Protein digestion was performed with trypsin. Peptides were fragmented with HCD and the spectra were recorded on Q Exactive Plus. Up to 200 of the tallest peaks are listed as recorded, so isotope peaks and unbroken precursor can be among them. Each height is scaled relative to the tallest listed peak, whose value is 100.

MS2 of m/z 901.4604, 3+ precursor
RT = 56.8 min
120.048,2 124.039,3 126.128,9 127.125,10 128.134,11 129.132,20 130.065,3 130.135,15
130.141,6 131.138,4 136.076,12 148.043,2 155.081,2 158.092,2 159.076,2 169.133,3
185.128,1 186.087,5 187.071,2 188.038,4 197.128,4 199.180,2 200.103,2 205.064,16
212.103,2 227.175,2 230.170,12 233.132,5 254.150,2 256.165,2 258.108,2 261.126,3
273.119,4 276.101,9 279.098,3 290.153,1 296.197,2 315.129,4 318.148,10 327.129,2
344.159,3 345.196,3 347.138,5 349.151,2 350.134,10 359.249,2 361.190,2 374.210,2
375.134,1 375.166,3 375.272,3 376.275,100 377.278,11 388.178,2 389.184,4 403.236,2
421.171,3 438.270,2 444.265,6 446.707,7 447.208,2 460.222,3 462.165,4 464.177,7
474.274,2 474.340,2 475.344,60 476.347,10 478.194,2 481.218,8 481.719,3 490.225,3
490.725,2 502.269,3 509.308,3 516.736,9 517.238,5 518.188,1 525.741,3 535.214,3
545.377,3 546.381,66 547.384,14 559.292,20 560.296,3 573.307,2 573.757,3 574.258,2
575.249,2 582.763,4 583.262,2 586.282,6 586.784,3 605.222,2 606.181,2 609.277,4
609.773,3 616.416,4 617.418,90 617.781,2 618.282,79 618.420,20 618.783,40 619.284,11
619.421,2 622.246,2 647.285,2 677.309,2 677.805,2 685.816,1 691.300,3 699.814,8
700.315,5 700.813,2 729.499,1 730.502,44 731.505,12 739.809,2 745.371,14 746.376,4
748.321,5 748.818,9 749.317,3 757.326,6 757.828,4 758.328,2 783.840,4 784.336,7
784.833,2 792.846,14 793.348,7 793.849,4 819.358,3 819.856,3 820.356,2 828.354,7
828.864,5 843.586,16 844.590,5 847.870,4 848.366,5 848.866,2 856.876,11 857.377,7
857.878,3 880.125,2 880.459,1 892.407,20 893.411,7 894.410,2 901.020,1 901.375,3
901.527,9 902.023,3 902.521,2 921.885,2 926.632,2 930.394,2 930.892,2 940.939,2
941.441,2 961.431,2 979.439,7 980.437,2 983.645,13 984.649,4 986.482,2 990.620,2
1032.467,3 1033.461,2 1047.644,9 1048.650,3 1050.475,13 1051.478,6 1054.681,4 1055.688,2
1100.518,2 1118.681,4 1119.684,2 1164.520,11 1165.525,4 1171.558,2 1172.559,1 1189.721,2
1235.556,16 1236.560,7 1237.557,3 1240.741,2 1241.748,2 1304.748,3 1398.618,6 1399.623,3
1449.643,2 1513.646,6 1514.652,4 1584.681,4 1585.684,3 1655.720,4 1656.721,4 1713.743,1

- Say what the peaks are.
  376.275 y1 +K(tmt); 475.344 y2 +V; 546.381 y3 +A; 617.418 y4 +A; 730.502 y5 +L; 843.586 y6 +L; 990.620 y7 +M(ox); 1047.644 y8 +G; 1118.681 y9 +A; 1189.721 y10 +A; 1304.748 y11 +D; 345.196 b1 +(tmt)-D; 444.265 b2 +V; 559.292 b3 +D; 745.371 b4 +W; 892.407 b5 +M(ox); 979.439 b6 +S; 1050.475 b7 +A; 1164.520 b8 +N; 1235.556 b9 +A; 1398.618 b10 +Y; 1513.646 b11 +D; 1584.681 b12 +A; 1655.720 b13 +A; 359.249 y1-NH3; 983.645 y8-CH4SO; 1054.681 y9-CH4SO; 1240.741 y11-CH4SO; 961.431 b6-H2O; 986.482 b7-CH4SO; 1032.467 b7-H2O; 1100.518 b8-CH4SO; 1171.558 b9-CH4SO; 1449.643 b11-CH4SO; 880.125 precursor-CH4SO+++; 158.092 int(AN-CO); 159.076 int(SA); 185.128 int(LA); 186.087 int(AN); 187.071 int(DA); 199.180 int(LL-CO); 200.103 int(AAG); 205.064 int(GM(ox)); 227.175 int(LL); 233.132 int(M(ox)L-CO); 256.165 int(LAA); 258.108 int(DAA); 261.126 int(M(ox)L); 273.119 int(SAN); 276.101 int(AGM(ox)); 279.098 int(YD); 315.129 int(DAAG); 318.148 int(GM(ox)L); 344.159 int(SANA); 347.138 int(AAGM(ox)); 349.151 int(NAY); 350.134 int(AYD); 374.210 int(M(ox)LL); 389.184 int(AGM(ox)L); 421.171 int(AYDA); 464.177 int(NAYD); 136.076 immonium Y; 230.170 tag ion; 126.128 tag reporter; 127.125 tag reporter; 128.134 tag reporter; 129.132 tag reporter; 130.135 tag reporter; 130.141 tag reporter; 131.138 tag reporter; 377.278 y1 M+1; 476.347 y2 M+1; 547.384 y3 M+1; 560.296 b3 M+1; 618.420 y4 M+1; 619.421 y4 M+2; 731.505 y5 M+1; 746.376 b4 M+1; 844.590 y6 M+1; 880.459 precursor-CH4SO+++ M+1; 893.411 b5 M+1; 894.410 b5 M+2; 980.437 b6 M+1; 984.649 y8-CH4SO M+1; 1033.461 b7-H2O M+1; 1048.650 y8 M+1; 1051.478 b7 M+1; 1055.688 y9-CH4SO M+1; 1119.684 y9 M+1; 1165.525 b8 M+1; 1172.559 b9-CH4SO M+1; 1236.560 b9 M+1; 1237.557 b9 M+2; 1241.748 y11-CH4SO M+1; 1399.623 b10 M+1; 1514.652 b11 M+1; 1585.684 b12 M+1; 1656.721 b13 M+1

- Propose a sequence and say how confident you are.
  (tmt)-DVDWM(ox)SANAYDAAGM(ox)LLAAVK(tmt)
Confidence: firm
Runners-up: nothing close

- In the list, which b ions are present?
  b1, b2, b3, b4, b5, b6, b7, b8, b9, b10, b11, b12 and b13.

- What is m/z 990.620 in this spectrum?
  Ion y7 is the peak at m/z 990.620: the last 7 residues (MLLAAVK), charge 1+.